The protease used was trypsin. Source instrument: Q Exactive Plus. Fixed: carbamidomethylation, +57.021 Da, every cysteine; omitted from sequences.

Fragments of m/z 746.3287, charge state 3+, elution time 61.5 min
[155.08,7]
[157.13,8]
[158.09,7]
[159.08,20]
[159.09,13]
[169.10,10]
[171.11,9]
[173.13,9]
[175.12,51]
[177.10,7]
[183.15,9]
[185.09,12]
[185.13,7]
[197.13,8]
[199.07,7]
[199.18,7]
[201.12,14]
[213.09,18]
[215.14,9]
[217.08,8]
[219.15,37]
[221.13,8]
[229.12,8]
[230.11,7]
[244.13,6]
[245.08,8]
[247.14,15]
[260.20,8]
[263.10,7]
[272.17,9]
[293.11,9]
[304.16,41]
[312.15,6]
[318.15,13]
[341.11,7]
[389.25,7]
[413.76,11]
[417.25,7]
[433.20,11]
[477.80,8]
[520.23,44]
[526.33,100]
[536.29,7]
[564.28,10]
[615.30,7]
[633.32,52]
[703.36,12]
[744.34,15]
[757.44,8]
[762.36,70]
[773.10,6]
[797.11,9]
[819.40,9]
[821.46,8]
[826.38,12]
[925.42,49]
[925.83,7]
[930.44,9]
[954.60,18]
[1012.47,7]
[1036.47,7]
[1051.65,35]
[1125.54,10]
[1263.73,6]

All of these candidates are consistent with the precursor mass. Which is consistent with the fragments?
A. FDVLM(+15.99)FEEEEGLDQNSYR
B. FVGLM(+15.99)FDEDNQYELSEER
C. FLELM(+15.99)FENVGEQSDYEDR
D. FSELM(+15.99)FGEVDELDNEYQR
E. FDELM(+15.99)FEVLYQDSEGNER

B, FVGLM(+15.99)FDEDNQYELSEER.

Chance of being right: 99%
Annotated peaks: y1-NH3 (158.09) | internal GL (171.11) | internal LS-CO (173.13) | y1 (175.12) | internal SE-H2O (199.07) | internal LS (201.12) | internal SE (217.08) | a2 (219.15) | internal DE (245.08) | b2 (247.14) | internal FD (263.10) | internal YE (293.11) | b3 (304.16) | internal GLM(+15.99) (318.15) | a4 (389.25) | b4 (417.25) | y3 (433.20) | y4 (520.23) | a5 (536.29) | b5 (564.28) | y5-H2O (615.30) | y5 (633.32) | y6-H2O (744.34) | y6 (762.36) | b7 (826.38) | y7 (925.42)